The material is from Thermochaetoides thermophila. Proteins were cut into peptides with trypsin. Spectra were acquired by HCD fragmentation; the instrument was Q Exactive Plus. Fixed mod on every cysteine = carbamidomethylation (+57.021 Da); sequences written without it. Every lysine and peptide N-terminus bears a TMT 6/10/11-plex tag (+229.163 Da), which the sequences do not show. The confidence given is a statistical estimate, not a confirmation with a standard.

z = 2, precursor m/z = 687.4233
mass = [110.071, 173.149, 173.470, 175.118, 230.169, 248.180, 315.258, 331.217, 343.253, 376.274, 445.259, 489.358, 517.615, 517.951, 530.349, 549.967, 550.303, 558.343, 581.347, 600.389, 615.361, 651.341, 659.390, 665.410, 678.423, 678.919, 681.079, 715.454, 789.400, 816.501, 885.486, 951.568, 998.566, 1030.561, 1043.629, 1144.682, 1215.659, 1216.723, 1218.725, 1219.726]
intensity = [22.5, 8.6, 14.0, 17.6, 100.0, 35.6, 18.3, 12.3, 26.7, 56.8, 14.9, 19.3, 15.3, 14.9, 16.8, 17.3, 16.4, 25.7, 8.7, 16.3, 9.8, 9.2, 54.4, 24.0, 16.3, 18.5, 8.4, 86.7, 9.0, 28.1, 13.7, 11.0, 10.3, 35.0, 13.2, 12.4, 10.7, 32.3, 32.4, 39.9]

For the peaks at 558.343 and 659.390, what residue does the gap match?
That is a gap of 101.047, so it matches threonine (T) (residue mass 101.048).

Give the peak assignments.
y1 +K (376.27), y2 +L (489.36), y4 +PE (715.45), y5 +T (816.50), y7 +NL (1043.63), b1 +T (331.22), b2 +N (445.26), b3 +L (558.34), b4 +T (659.39), b6 +PE (885.49), b7 +L (998.57), y3-H2O (600.39), a3 (530.35), parent-H2O^2 (678.42), cleaved tag (230.17), parent-H2O^2+i (678.92)

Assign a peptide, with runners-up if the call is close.
TNLTPELK [confident, 99%]